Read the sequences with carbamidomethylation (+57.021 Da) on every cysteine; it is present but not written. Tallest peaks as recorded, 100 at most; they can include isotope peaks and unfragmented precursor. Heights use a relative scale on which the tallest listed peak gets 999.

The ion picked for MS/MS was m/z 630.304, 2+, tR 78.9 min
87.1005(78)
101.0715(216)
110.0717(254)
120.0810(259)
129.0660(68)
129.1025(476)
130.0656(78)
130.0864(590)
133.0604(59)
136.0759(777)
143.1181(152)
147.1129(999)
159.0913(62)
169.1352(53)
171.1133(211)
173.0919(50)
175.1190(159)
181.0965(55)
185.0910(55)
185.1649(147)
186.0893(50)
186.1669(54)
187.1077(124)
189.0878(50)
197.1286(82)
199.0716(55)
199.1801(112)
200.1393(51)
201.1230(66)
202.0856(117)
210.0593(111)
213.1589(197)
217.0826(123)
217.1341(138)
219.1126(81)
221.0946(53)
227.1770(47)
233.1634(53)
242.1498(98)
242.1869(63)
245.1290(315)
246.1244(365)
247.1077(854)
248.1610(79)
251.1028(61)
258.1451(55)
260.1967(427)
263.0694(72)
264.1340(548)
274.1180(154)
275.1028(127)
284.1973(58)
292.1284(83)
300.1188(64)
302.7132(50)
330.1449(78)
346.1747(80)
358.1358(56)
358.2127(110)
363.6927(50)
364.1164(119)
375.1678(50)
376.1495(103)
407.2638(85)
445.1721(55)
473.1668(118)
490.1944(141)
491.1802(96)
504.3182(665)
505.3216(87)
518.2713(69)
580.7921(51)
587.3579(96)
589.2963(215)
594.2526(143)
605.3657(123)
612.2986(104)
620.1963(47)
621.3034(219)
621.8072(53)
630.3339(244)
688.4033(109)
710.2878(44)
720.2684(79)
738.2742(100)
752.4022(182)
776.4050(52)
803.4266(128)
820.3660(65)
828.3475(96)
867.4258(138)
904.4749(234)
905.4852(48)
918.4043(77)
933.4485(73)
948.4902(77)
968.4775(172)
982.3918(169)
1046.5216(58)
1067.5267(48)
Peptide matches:
- QYTDM[+15.9949]TPFIK - confident, 99%
Matched intensity: 58%; Bonds covered: 8 of 9; Organism: Caenorhabditis elegans; Stretches of unproven order: Q1-Y2
What each peak is: 147.1129 [y1]; 260.1967 [y2]; 407.2638 [y3]; 504.3182 [y4]; 605.3657 [y5]; 752.4022 [y6]; 867.4258 [y7]; 968.4775 [y8]; 292.1284 [b2]; 129.1025 [y1-H2O]; 130.0864 [y1-NH3]; 242.1869 [y2-H2O]; 587.3579 [y5-H2O]; 688.4033 [y6-CH4SO]; 803.4266 [y7-CH4SO]; 904.4749 [y8-CH4SO]; 274.1180 [b2-H2O]; 275.1028 [b2-NH3]; 375.1678 [b3-H2O]; 376.1495 [b3-NH3]; 490.1944 [b4-H2O]; 491.1802 [b4-NH3]; 738.2742 [b6-H2O]; 982.3918 [b8-H2O]; 101.0715 [a1]; 264.1340 [a2]; 621.3034 [p-H2O²⁺]; 189.0878 [internal TD-CO]; 199.0716 [internal TD-H2O]; 217.0826 [internal TD]; 217.1341 [internal PF-CO]; 245.1290 [internal PF]; 263.0694 [internal DM[+15.9949]]; 346.1747 [internal TPF]; 358.2127 [internal PFI]; 364.1164 [internal TDM[+15.9949]]; 120.0810 [imm. F]; 136.0759 [imm. Y]; 505.3216 [y4 13C]; 621.8072 [p-H2O²⁺ 13C]; 905.4852 [y8-CH4SO 13C]

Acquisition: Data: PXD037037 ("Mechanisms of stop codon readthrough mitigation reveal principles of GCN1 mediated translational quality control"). Organisms in this study: Caenorhabditis elegans and Homo sapiens. Proteins were subjected to digestion with trypsin. Tandem mass spectra were obtained on Q Exactive HF by means of HCD fragmentation.